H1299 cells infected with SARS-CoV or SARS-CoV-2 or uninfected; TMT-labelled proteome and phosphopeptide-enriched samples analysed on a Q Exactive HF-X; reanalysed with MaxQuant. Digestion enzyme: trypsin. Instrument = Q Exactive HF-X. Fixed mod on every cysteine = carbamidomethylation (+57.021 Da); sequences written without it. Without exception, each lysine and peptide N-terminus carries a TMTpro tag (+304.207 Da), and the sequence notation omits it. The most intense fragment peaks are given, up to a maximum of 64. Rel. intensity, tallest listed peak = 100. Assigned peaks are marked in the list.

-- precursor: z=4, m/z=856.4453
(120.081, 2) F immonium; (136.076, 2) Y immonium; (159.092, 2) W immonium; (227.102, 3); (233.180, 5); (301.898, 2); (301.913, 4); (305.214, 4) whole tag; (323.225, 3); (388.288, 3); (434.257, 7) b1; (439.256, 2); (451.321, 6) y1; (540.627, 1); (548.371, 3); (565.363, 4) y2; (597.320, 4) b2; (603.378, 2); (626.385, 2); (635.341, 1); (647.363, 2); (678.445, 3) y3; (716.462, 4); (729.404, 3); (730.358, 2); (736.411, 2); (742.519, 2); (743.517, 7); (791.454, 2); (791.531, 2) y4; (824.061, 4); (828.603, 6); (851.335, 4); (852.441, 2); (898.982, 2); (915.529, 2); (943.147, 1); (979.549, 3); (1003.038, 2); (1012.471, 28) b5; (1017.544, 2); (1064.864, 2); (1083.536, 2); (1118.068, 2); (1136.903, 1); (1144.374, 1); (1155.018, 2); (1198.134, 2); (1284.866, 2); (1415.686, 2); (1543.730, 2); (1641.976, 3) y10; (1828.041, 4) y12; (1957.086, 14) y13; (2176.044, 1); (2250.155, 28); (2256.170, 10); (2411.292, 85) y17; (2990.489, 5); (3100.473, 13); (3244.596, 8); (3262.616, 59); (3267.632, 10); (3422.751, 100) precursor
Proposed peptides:
1. EYWNDPELDEGERFLRDYILNK, 0.90
PTMs: only the fixed ones
Monoisotopic mass: 3421.7440 Da
Cleavages seen: 10 of 21
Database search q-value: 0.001
Order not shown by the fragments: W3-D5, P6-D9, G11-E12, R13-Y18